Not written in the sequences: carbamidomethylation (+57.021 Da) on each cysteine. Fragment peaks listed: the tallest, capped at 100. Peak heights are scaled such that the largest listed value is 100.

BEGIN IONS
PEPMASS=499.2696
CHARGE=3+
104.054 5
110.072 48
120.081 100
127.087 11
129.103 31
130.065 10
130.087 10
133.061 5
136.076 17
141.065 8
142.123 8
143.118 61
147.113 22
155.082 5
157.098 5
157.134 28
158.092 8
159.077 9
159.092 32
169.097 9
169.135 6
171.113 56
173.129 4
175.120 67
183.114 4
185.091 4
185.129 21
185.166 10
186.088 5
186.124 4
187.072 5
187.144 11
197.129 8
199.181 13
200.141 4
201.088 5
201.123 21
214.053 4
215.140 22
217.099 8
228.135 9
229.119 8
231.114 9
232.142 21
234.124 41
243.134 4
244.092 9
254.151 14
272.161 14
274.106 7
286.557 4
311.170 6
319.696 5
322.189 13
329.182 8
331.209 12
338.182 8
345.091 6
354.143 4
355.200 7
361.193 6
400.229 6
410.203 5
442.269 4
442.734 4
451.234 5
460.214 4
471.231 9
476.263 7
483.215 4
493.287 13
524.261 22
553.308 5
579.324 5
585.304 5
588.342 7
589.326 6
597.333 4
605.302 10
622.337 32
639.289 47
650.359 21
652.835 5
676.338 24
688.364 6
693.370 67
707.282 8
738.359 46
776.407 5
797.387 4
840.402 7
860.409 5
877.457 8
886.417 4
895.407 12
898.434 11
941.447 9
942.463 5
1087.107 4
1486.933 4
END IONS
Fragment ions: 104.054 [Imm-M]; 120.081 [Imm-F]; 143.118 [a2]; 158.092 [y1-NH3]; 171.113 [b2]; 175.120 [y1]; 254.151 [int LTG-H2O]; 272.161 [int LTG]; 322.189 [y2]; 338.182 [y5-H2O++]; 442.269 [b5]; 471.231 [y7++]; 476.263 [y3-NH3]; 493.287 [y3]; 605.302 [y4-NH3]; 622.337 [y4]; 652.835 [b12-NH3++]; 676.338 [y5-NH3]; 693.370 [y5]; 776.407 [y6-CH4SO]; 840.402 [y6]; 877.457 [y7-CH4SO]; 941.447 [y7]
Match: VALTGLTM(+15.99)AEK(+43.01)FR 85%; else VATLGLTM(+15.99)AEK(+43.01)FR 5%
The order of two neighbouring residues is in doubt.
Modifications: oxidation on M8 and carbamylation on K11 | Error: +0.3 ppm | Protein's organism: Enterobacter cloacae | Observed mass: 1494.787 Da | Stretches of unproven order: V1-A2, L3-G5

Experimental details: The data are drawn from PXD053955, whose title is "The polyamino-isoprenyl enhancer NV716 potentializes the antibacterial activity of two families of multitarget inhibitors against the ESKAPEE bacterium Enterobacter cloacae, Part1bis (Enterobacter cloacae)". Sample: Enterobacter cloacae. The study tests whether the membrane-permeabilizing enhancer NV716 lets oxadiazolone (OX) and cyclipostin/cyclophostin (CyC) inhibitors act on Enterobacter cloacae. It identifies their protein targets by click-chemistry activity-based protein profiling. Cultures were treated with alkyne probes iBPyneOX or CyC32yne plus NV716, or DMSO plus NV716 as the control. Biotin-clicked proteins were enriched on streptavidin and compared by label-free quantification. Conditions of this sample: strain: ATCC 23355; material: cell lysate; extract: streptavidin enrichment of click-labelled proteins. Digestion protease: trypsin. Measurements were performed with Q Exactive Plus as the instrument. Fragments with a clear isotope pattern were recalculated as singly charged ions.